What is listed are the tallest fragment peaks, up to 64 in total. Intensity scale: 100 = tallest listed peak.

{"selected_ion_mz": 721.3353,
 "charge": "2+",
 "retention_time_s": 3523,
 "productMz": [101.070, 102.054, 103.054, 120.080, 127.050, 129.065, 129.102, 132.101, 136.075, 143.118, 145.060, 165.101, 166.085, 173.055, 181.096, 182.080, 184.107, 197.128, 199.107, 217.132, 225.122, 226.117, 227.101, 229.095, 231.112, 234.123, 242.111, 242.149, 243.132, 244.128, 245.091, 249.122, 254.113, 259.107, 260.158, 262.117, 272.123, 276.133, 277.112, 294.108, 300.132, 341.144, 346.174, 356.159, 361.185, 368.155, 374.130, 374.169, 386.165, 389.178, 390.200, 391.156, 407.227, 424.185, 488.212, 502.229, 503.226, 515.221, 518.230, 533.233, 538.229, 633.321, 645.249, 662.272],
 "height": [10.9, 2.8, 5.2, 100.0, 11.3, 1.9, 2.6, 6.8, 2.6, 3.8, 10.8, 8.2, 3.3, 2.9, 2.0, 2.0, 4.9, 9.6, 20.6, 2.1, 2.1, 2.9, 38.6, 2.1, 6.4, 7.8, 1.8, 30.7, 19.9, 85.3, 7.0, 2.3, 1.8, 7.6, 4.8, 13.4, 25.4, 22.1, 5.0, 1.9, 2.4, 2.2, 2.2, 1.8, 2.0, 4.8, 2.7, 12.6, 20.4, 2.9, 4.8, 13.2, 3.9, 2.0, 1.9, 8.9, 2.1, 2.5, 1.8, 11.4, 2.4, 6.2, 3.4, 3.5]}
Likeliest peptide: (+57.02)-DVNFEFPEFQL, leaning; alternatively D(+57.02)VNFEFPEFQL, doubtful
Fragment annotation for the leading candidate:
- Q immonium, 101.070
- E immonium, 102.054
- F immonium, 120.080
- y1, 132.101
- a1, 145.060
- b1, 173.055
- internal-PE-CO, 199.107
- internal-PE, 227.101
- internal-NF-CO, 234.123
- y2-H2O, 242.149
- y2-NH3, 243.132
- a2, 244.128
- b2-H2O, 254.113
- y2, 260.158
- internal-NF, 262.117
- b2, 272.123
- internal-FQ, 276.133
- internal-EFP-H2O, 356.159
- internal-VNF, 361.185
- b3-H2O, 368.155
- internal-EFP, 374.169
- b3, 386.165
- y3-NH3, 390.200
- y3, 407.227
- internal-FEF, 424.185
- internal-PEFQ, 502.229
- b4-H2O, 515.221
- b4, 533.233
- internal-NFEF, 538.229
- y5, 633.321
- b5-NH3, 645.249
- b5, 662.272

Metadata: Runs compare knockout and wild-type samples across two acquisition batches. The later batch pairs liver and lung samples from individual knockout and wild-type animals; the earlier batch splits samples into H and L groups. The proteins had been digested by trypsin. The peptide ions were fragmented by HCD.